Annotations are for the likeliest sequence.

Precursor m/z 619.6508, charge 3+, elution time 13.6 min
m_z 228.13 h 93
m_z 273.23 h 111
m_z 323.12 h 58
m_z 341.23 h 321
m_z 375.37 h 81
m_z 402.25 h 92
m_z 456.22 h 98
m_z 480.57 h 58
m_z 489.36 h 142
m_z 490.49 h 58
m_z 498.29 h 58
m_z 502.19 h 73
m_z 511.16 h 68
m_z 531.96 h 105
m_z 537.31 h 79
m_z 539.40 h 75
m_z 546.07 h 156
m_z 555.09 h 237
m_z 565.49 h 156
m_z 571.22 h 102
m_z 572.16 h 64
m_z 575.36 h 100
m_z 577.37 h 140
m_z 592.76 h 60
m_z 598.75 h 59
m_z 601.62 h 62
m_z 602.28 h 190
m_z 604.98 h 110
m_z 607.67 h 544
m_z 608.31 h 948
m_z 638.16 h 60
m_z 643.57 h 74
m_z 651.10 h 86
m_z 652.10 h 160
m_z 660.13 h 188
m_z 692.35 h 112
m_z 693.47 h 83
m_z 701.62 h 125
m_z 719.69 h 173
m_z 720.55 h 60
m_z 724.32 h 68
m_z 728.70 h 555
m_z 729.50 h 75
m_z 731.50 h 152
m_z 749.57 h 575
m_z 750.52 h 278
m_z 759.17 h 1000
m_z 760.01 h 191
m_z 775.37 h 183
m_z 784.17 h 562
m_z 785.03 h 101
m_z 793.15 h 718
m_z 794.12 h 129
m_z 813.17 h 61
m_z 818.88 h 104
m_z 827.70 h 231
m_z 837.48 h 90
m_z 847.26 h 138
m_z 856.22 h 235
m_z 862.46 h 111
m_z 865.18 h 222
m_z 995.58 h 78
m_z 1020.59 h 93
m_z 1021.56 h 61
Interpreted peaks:
| m/z | ion |
|---|---|
| 341.23 | y3 |
| 456.22 | y4 |
| 692.35 | y6 |
| 749.57 | y7 |
| 375.37 | y7(2+) |
| 862.46 | y8 |
| 1020.59 | y10 |
| 660.13 | y13(2+) |
| 728.70 | y14(2+) |
| 793.15 | y15(2+) |
| 273.23 | b2 |
| 402.25 | b3 |
| 539.40 | b4 |
| 724.32 | b6 |
| 837.48 | b7 |
| 995.58 | b9 |
| 498.29 | b9(2+) |
| 652.10 | b12(2+) |
| 701.62 | b13(2+) |
| 759.17 | b14(2+) |
| 827.70 | b15(2+) |
| 856.22 | b16(2+) |
| 571.22 | b16(3+) |
| 323.12 | y3-H2O |
| 537.31 | y5-H2O |
| 489.36 | b9-H2O(2+) |
| 555.09 | b10(2+) or y5 |
| 750.52 | y7 isotope |
| 1021.56 | y10 isotope |
Ranking:
#1 [Carbamidomethyl]-SKEHANIGTIGHVDHGK - uncertain
#2 SK[Carbamidomethyl]EHANIGTIGHVDHGK - outside chance

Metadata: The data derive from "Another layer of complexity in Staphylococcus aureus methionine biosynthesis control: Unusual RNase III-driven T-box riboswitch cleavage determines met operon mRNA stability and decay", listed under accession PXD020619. Organism: Staphylococcus aureus subsp. aureus str. Newman. Experimental condition: strain: Newman; material: cells; medium: chemically defined medium without methionine; treatment: methionine addition after methionine deprivation; dose: 10 mM methionine; time: 60 min after methionine addition; method: Orbitrap Elite, label-free. The proteins underwent trypsin digestion. Fragmentation mode: CID. Low-resolution MS/MS; allow 0.5 m/z on fragment masses.